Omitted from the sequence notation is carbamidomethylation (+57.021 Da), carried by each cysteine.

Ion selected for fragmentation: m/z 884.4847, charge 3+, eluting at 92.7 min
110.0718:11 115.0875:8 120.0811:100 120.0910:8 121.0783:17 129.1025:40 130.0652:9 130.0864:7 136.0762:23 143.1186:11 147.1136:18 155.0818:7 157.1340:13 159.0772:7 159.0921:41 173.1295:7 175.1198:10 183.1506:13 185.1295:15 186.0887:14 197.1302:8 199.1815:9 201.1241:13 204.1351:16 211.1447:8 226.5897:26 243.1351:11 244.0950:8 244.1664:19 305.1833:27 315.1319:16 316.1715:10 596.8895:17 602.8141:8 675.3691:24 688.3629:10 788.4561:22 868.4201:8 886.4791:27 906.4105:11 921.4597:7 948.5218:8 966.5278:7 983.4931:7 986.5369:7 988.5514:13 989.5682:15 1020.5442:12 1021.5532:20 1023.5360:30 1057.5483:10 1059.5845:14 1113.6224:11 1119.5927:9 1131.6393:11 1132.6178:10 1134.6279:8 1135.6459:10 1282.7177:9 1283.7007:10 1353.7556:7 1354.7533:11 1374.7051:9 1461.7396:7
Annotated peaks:
147.1136 → y(1) +K
204.1351 → y(2) +G
305.1833 → y(3) +T
675.3691 → y(7)
788.4561 → y(8) +L
186.0887 → b(2) +AN
315.1319 → b(3) +E
986.5369 → b(9)
602.8141 → b(11)++ +AM(ox)
129.1025 → y(1)-H2O
130.0864 → y(1)-NH3
201.1241 → y(4)-NH3++
1113.6224 → y(12)-NH3
120.0811 → immonium F
Candidate peptides:
1. ANELFVGRVAM(ox)IGFAASLLGEALTGK, 90%
Modified residues: oxidation on M11
Chemical formula: C119H195N31O35S
Matched intensity: 34%
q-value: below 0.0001
Precursor neutral mass: 2650.432 Da

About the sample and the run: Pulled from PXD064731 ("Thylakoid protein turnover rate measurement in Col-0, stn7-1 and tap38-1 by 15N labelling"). Sample source (organism): Arabidopsis thaliana. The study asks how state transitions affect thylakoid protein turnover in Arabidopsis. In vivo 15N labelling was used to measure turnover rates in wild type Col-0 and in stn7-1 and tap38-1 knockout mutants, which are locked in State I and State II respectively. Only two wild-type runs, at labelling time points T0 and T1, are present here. Sample details: strain: Col-0; genotype: wild type; treatment: 15N metabolic labelling. Protease used: trypsin. Instrument: Orbitrap Exploris 240; fragmentation: HCD.